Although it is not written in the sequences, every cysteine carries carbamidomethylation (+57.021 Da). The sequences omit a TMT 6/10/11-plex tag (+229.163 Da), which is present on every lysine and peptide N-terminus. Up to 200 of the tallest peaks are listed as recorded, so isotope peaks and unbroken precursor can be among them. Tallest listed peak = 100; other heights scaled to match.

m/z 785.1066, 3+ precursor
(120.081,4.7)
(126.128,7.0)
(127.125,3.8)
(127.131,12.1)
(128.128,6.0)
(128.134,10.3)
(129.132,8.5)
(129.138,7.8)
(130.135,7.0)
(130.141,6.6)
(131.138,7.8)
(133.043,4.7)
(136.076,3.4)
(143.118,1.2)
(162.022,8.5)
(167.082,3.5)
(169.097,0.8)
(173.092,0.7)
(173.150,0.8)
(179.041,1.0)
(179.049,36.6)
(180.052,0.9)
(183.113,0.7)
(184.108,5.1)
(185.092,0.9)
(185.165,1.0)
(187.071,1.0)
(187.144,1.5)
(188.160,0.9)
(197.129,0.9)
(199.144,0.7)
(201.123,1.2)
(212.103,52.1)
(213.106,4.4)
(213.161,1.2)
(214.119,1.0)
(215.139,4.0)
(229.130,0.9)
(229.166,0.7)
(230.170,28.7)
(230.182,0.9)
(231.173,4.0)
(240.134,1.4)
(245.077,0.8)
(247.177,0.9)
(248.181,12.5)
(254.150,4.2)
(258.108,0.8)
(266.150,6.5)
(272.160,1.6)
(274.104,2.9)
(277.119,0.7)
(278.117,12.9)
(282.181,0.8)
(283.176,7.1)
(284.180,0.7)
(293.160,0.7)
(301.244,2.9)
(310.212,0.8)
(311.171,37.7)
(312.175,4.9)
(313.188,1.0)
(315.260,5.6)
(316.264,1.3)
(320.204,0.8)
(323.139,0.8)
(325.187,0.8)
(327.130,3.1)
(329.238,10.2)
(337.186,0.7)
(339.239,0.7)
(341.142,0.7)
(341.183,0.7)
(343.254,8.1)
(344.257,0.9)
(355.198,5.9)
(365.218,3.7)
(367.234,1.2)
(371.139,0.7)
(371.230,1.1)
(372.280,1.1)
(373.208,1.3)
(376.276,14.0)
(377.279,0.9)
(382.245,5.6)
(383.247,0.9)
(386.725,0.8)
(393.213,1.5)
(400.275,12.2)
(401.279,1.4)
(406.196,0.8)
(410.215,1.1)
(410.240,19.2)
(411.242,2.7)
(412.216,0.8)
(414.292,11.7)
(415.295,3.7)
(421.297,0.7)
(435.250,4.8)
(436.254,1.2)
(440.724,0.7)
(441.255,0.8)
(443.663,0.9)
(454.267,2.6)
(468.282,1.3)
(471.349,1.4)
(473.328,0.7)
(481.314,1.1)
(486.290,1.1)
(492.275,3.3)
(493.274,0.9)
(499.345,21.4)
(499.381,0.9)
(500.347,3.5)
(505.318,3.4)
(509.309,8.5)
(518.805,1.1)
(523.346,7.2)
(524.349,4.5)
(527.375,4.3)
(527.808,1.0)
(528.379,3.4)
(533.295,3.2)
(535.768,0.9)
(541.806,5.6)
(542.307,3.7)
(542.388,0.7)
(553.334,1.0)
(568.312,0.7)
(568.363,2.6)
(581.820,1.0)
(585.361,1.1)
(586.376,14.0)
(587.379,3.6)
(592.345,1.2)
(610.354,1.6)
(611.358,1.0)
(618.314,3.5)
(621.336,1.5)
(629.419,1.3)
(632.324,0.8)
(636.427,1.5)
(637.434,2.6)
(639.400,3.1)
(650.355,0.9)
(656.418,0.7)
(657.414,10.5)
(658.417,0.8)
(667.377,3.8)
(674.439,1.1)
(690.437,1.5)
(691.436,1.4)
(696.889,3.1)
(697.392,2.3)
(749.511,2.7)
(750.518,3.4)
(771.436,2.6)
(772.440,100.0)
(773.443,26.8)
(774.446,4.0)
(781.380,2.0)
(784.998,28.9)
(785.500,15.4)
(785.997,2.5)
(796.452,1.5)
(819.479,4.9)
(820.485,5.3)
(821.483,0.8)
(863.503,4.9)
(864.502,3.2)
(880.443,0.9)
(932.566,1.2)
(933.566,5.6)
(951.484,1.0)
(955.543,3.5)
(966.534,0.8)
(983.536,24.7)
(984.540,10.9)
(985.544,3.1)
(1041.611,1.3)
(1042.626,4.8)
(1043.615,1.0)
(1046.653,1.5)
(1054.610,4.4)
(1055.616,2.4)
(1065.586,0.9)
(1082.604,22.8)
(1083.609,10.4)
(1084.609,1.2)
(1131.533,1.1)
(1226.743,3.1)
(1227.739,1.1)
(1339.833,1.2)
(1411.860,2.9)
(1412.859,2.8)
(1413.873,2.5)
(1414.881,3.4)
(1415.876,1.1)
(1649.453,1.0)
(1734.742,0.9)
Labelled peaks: 126.128 [reporter], 127.125 [reporter], 127.131 [reporter], 128.128 [reporter], 128.134 [reporter], 129.132 [reporter], 129.138 [reporter], 130.135 [reporter], 130.141 [reporter], 131.138 [reporter], 133.043 [Imm-C(cam)], 179.049 [y1], 180.052 [y1 isotope], 183.113 [int VT-H2O], 184.108 [int PN-CO], 185.165 [int LV-CO], 187.071 [int AD], 187.144 [int LT-CO], 197.129 [int VP], 199.144 [int VV], 201.123 [int VT], 212.103 [int PN], 213.106 [int PN isotope], 213.161 [int LV], 214.119 [int NV], 215.139 [int LT], 230.170 [intact tag], 231.173 [intact tag isotope], 254.150 [int TGL-H2O], 272.160 [int TGL], 274.104 [int SAD], 278.117 [y2], 301.244 [a1], 311.171 [int PNV], 312.175 [int PNV isotope], 313.188 [int NVV], 327.130 [int DPN], 329.238 [b1], 371.230 [int VTGL], 372.280 [a2], 373.208 [int TGLT], 400.275 [b2], 401.279 [b2 isotope], 410.240 [int VPNV], 411.242 [int VPNV isotope], 471.349 [a3], 499.345 [b3], 500.347 [b3 isotope], 509.309 [int PNVVV], 568.363 [b4-H2O], 586.376 [b4], 587.379 [b4 isotope], 610.354 [int PNVVVT], 611.358 [int PNVVVT isotope], 621.336 [int PNVPNV], 629.419 [a5], 639.400 [b5-H2O], 657.414 [b5], 658.417 [b5 isotope], 772.440 [b6], 773.443 [b6 isotope], 774.446 [b6 2nd isotope], 955.543 [a8], 983.536 [b8], 984.540 [b8 isotope], 985.544 [b8 2nd isotope], 1054.610 [a9], 1055.616 [a9 isotope], 1065.586 [b9-NH3], 1082.604 [b9], 1083.609 [b9 isotope], 1084.609 [b9 2nd isotope]
Peptide: VAVSADPNVPNVVVTGLTLVC, 0.99
Mods: only the fixed ones | Formula: C101[13C]4H178N25[15N]O32S | Calculated mass: 2352.2926 Da | Mass error: +2.3 ppm | Protein's organism: Homo sapiens | Neutral mass: 2352.298 Da | Order taken from the database: P7-N8, P10-L19

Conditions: The material is from Homo sapiens. Sample details: material: lung tissue; clinical group: never-smoker lung adenocarcinoma without EGFR or ALK alteration; extract: tryptic peptides, high-pH reversed-phase fraction, global proteome; fraction: 8. Enzymatic digestion was performed using trypsin. Fragmentation was carried out by HCD, with Q Exactive as the instrument.